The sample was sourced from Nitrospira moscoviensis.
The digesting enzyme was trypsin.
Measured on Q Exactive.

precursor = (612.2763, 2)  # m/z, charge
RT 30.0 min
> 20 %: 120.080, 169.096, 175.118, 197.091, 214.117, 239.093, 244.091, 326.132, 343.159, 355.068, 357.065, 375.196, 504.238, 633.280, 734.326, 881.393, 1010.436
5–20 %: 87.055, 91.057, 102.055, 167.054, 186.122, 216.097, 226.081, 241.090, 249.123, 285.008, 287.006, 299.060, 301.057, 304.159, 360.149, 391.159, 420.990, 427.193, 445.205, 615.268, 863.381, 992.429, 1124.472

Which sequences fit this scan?
VNEFTEEAER
Est. probability: 0.99
Alternatives: none

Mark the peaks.
87.055: Imm-N, 102.055: Imm-E, 120.080: Imm-F, 175.118: y1, 186.122: a2, 197.091: b2-NH3, 214.117: b2, 216.097: NE-CO internal, 226.081: NE-H2O internal, 244.091: NE internal, 249.123: FT internal, 304.159: y2, 326.132: b3-NH3, 343.159: b3, 375.196: y3, 391.159: NEF internal, 504.238: y4, 615.268: y5-H2O, 633.280: y5, 734.326: y6, 863.381: y7-H2O, 881.393: y7, 992.429: y8-H2O, 1010.436: y8, 1124.472: y9

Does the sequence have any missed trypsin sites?
No missed cleavages.

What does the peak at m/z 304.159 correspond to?
The peak at m/z 304.159 belongs to y2, i.e. the last 2 residues (ER), charge 1+.

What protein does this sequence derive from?
Sulfopyruvate decarboxylase, beta subunit (comE, A0A0K2G7V5), residues 166 to 175.